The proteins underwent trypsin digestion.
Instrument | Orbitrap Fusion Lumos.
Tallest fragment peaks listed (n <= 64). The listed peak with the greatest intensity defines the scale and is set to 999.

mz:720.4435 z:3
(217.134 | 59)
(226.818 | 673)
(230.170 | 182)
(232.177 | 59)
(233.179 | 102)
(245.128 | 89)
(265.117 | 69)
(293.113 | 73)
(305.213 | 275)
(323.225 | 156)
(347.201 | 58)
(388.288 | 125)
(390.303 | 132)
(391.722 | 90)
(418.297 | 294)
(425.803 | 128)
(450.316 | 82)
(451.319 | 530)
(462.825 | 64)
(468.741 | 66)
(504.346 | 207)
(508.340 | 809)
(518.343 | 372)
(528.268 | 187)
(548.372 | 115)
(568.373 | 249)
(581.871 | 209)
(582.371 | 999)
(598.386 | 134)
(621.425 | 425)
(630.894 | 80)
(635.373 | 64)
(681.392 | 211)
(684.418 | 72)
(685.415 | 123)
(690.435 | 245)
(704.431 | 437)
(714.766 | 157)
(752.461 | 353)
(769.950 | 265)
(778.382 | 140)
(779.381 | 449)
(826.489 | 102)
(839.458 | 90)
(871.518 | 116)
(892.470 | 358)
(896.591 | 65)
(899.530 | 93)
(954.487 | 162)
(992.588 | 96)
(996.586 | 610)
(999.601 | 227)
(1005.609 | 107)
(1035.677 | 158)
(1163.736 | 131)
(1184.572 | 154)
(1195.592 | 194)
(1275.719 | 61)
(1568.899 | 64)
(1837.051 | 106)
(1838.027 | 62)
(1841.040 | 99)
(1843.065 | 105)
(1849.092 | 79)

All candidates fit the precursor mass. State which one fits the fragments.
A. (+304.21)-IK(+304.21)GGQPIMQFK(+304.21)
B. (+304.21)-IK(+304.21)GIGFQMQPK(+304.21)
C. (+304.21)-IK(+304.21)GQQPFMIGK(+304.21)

C
Match counts for b and y ions: 5 for A, 5 for B and 17 for C.

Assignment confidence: 99%
Marked peaks:
internal-PF-CO	217.134
internal-PF	245.128
cleaved tag	305.213
a_1	390.303
b_1	418.297
b_2 2+	425.803
y_1	451.319
y_2	508.340
b_4 2+	518.343
b_5 2+	582.371
y_3	621.425
b_6 2+	630.894
b_7 2+	704.431
prec-NH3 3+	714.766
y_4	752.461
b_8 2+	769.950
b_9 2+	826.489
y_10 2+	871.518
y_5	899.530
y_6	996.586
b_4	1035.677
b_5	1163.736
Probably co-isolated: (+304.21)-NGSTDIYEYESFK(+304.21), 3+, precursor 721.04. Ions: y_2 598.386, y_3 685.415, b_5 779.381, b_6 892.470, b_8 1184.572